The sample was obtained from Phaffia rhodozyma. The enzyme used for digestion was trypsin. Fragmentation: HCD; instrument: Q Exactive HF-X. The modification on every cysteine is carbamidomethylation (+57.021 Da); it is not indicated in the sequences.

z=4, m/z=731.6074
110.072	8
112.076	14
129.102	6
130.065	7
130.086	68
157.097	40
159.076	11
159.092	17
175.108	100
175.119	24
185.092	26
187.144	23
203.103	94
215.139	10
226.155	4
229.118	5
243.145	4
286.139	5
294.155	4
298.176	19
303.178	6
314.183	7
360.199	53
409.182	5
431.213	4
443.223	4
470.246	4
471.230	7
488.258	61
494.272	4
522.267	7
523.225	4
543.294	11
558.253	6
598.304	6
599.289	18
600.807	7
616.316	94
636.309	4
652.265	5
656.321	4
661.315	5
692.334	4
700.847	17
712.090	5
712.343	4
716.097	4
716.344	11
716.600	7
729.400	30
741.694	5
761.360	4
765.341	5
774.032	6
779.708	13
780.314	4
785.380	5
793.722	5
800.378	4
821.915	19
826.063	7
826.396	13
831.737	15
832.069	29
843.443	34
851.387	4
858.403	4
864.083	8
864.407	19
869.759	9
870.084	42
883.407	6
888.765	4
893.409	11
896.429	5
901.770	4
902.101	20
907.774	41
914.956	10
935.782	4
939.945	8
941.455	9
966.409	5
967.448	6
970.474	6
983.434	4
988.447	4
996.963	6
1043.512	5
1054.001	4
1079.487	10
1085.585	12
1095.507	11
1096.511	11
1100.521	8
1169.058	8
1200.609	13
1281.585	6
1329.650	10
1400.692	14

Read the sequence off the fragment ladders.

From precursor m/z 731.6074 and charge 4+, the neutral mass comes to 2922.400 Da.

Stepping through the y ions from the C-terminus, beginning from water plus a proton (19.018):
y1 175.119: +156.101 = R
y2 303.178: +128.059 = Q
y3 360.199: +57.021 = G
y4 488.258: +128.059 = Q
y5 616.316: +128.058 = Q
y6 729.400: +113.084 = L/I
y7 843.443: +114.043 = N
y(n) 1085.585: +242.142 = a gap, perhaps E + L/I, or K + N
y(n) 1200.609: +115.024 = D
y(n) 1329.650: +129.041 = E
y(n) 1400.692: +71.042 = A
From: last y ion; to: whole peptide (MH+); difference: 1522.72 = a gap of unknown composition

The b series goes from the N-terminus, and its starting value is a proton (1.007):
b2 203.103: +202.096 = a gap, perhaps A + M, or T + T
b4 431.213: +228.110 = a gap, perhaps D + L/I, or E + V, or M + P
b(n) 967.448: +536.235 = a gap of unknown composition
b(n) 1095.507: +128.059 = Q
b(n) 1281.585: +186.078 = W

Joining the ladders at b 1281.585 and y 1400.692: 242.14 = a gap, perhaps E + L/I, or K + N

Together the steps give [202.096][228.110][536.235]QW[242.14]AED[242.142]NLQQGQR, with each open stretch written as its mass. Leu and Ile weigh the same, so both are written L.

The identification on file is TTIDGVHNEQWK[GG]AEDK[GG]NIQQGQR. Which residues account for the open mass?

TT weighs 202.095, for the gap of 202.096.
ID weighs 228.111, for the gap of 228.110.
GVHNE weighs 536.234, for the gap of 536.235.
K[GG] weighs 242.138, for the gap of 242.14.
K[GG] weighs 242.138, for the gap of 242.142.
Its calculated mass is 2922.397 Da, and the precursor gives 2922.400.

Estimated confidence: highly likely
Peak labels: 175.108 a2, 616.316 y5, 203.103 b2, 488.258 y4, 360.199 y3, 870.084 y20+++, 907.774 y21+++, 157.097 int(GV), 843.443 y7, 729.400 y6, 832.069 y19+++ iso1, 185.092 b2-H2O, 175.119 y1, 187.144 int(TI-CO), 821.915 y12++, 298.176 b3-H2O, 599.289 y5-NH3, 159.092 imm W, 700.847 y11++, 831.737 y19+++, 1400.692 y11, 779.708 y17+++, 1200.609 y9, 1085.585 y8, 543.294 y8++, 1096.511 b10 iso1, 1095.507 b10, 914.956 y13++, 215.139 int(TI), 1329.650 y10, 941.455 y22+++, 110.072 imm H, 1169.058 y17++, 1100.521 y16++, 600.807 y9++, 314.183 int(K[GG]A), 471.230 y4-NH3, 129.102 int(GV-CO), 558.253 int(K[GG]AED), 970.474 y14-NH3++, 1281.585 b11, 967.448 b9, 303.178 y2, 409.182 int(DGVH), 229.118 int(ID), 1043.512 y15++, 286.139 int(IDG), 294.155 int(GVH), 656.321 y10-H2O++, 470.246 y4-H2O, 431.213 b4, 692.334 y11-NH3++, 443.223 int(K[GG]AE)